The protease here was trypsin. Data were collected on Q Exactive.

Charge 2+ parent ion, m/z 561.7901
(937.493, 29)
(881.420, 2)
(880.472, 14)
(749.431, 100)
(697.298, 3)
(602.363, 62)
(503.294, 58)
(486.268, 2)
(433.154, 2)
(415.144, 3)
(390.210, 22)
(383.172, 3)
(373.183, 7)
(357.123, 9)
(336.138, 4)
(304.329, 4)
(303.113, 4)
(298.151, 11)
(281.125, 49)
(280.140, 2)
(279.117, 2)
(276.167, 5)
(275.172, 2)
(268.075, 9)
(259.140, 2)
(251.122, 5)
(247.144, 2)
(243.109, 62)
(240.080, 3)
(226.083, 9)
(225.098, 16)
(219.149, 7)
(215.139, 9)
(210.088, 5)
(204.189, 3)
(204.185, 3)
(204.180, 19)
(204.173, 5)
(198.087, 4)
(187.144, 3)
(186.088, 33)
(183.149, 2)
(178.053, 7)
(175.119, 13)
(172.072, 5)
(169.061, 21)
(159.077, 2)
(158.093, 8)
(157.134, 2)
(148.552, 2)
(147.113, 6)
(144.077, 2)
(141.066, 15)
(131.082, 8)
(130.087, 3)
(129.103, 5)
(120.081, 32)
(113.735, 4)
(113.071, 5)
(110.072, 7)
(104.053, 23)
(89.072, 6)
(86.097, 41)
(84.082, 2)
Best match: ANGMFVINTR (confidence 0.99)
PTMs: none
Calculated monoisotopic mass: 1121.5652 Da
Precursor mass error: +0.4 ppm
Explained intensity: 73%
Measured neutral mass: 1121.566 Da
Stretches of unproven order: A1-N2
Marked peaks: {"175.119": "y1", "276.167": "y2", "390.210": "y3", "503.294": "y4", "602.363": "y5", "749.431": "y6", "880.472": "y7", "937.493": "y8", "186.088": "b2", "243.109": "b3", "259.140": "y2-NH3", "373.183": "y3-NH3", "486.268": "y4-NH3", "169.061": "b2-NH3", "225.098": "b3-H2O", "226.083": "b3-NH3", "357.123": "b4-NH3", "158.093": "a2", "144.077": "int. NG-CO", "172.072": "int. NG", "219.149": "int. FV-CO", "247.144": "int. FV", "251.122": "int. MF-CO", "279.117": "int. MF", "303.113": "int. NGM", "336.138": "int. GMF", "86.097": "L/I immonium", "104.053": "M immonium", "120.081": "F immonium"}